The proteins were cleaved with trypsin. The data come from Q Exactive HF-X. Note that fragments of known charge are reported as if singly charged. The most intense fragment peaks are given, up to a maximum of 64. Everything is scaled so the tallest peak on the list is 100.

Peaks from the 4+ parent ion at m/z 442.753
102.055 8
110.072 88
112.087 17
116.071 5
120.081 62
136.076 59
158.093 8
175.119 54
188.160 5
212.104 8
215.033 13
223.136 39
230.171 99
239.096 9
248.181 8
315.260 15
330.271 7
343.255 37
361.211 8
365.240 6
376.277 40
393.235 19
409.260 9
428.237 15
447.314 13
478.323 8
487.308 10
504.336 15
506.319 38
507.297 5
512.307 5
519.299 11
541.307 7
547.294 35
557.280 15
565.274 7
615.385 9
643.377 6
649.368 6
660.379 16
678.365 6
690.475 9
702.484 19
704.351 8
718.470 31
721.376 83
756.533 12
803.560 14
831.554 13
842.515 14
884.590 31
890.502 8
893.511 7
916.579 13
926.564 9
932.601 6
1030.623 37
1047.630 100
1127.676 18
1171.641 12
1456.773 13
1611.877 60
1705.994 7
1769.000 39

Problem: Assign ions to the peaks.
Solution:
175.119	y(1)+ +R
223.136	y(3)++ +NR
721.376	y(5)+ +FE
361.211	b(1)+ +(+229.16)-M
718.470	b(2)+ +K(+229.16)
831.554	b(3)+ +I
932.601	b(4)+ +T
1047.630	b(5)+ +D
158.093	y(1)-NH3+
428.237	y(3)-NH3+
557.280	y(4)-NH3+
704.351	y(5)-NH3+
690.475	a(2)+
803.560	a(3)+
102.055	imm(E)
112.087	imm(R-NH3)
120.081	imm(F)
230.171	intact tag

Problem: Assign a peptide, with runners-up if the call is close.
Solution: (+229.16)-MK(+229.16)ITDFENRR, confident